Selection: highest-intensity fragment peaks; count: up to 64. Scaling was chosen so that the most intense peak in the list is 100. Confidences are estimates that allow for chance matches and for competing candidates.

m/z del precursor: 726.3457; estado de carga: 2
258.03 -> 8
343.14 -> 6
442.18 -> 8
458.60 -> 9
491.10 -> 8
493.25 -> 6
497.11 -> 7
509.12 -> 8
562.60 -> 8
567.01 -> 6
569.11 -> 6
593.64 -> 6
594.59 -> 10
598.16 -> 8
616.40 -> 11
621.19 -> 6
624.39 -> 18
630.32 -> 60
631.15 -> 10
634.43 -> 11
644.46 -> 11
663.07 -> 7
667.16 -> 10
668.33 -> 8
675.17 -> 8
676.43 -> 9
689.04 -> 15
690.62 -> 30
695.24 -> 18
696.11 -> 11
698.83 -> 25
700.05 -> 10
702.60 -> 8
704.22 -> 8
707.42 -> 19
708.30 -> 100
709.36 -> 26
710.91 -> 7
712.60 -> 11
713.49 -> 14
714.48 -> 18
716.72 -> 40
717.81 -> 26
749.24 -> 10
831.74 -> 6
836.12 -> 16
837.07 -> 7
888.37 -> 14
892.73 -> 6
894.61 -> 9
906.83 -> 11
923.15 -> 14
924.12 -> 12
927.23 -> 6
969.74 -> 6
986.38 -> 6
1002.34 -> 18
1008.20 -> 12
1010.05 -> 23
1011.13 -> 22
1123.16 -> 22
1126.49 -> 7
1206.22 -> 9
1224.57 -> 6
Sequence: VSAALSSSSN(deam)GDEVK
Posterior probability: 0.90
Modifications: deamidation on N10 | Chemical formula: C58H98N16O27 | Calculated mass: 1450.6787 Da | Precursor mass error: -1.3 ppm | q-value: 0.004 | Protein match: Uncharacterized protein (KP509_23G016600, A0A8T2RZE3) | Protein positions: 54-68 | Species: Ceratopteris richardii | Measured neutral mass: 1450.677 Da | Residues whose order the peaks leave open: V1-A3, S9-E13, V14-K15
Ion assignments:
| m/z | ion |
|---|---|
| 258.03 | b3 |
| 442.18 | b5 |
| 749.24 | y7 |
| 836.12 | y8 |
| 837.07 | y8 iso1 |
| 923.15 | y9 |
| 1010.05 | y10 |
| 1123.16 | y11 |
| 1206.22 | b13 |

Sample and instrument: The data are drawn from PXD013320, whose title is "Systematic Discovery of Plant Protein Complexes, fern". Sample: Ceratopteris richardii. Sample conditions: run type: fraction series; material: frond extract; extract: native extract, size exclusion chromatography. Cleavage enzyme: trypsin. Instrument = Orbitrap Fusion. Low-resolution MS/MS; allow 0.5 m/z on fragment masses.